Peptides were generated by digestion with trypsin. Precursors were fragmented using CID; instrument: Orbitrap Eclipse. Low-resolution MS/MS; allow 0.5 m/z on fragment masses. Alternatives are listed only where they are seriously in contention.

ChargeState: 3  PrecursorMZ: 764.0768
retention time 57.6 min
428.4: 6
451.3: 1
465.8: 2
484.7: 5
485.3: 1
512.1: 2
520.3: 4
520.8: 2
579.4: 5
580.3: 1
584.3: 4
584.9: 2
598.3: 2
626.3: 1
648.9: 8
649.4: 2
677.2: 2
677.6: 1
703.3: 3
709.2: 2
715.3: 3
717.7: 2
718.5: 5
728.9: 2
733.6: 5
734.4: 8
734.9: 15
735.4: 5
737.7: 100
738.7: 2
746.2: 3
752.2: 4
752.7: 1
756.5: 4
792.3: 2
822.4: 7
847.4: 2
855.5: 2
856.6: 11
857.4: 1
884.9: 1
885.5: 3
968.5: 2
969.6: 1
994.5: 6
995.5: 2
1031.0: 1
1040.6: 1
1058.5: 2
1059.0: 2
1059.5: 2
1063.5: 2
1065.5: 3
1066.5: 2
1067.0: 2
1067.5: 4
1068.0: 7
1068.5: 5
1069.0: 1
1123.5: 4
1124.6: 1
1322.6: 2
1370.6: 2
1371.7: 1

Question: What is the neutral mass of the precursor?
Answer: Applying (m/z − 1.00728) × 3 yields 2289.209 Da.

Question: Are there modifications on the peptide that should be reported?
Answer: Yes. Modification list: a TMTpro tag on the N-terminus and a TMTpro tag on K16.

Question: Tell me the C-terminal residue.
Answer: A, alanine.

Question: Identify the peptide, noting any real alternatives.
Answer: (tmtpro)-AQLTHLAQEGDGGEGK(tmtpro)A
Match probability: 0.90

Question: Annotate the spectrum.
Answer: b(5)++ = 428.4 | b(7)++ = 520.3 | y(3) = 579.4 | y(3) iso1 = 580.3 | b(8)++ = 584.3 | b(9)++ = 648.9 | b(4) = 718.5 | b(11)++ = 734.9 | y(6) = 822.4 | b(14)-H2O++ = 847.4 | b(14)++ = 856.6 | b(6) = 968.5 | b(6) iso1 = 969.6 | y(8) = 994.5 | y(8) iso1 = 995.5 | y(9) = 1123.5 | y(9) iso1 = 1124.6 | y(11) = 1322.6

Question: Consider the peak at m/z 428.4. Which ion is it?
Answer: m/z 428.4 is due to b(5)++, that is, the first 5 residues (AQLTH), charge 2+.

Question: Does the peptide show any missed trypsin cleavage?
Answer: 1 left uncut: after K16.

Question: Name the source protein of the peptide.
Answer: ABC-type quaternary amine transporter (KY5_3073, A0A291Q8P9), residues 412 to 428.

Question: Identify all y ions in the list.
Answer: y3, y6, y8, y9 and y11.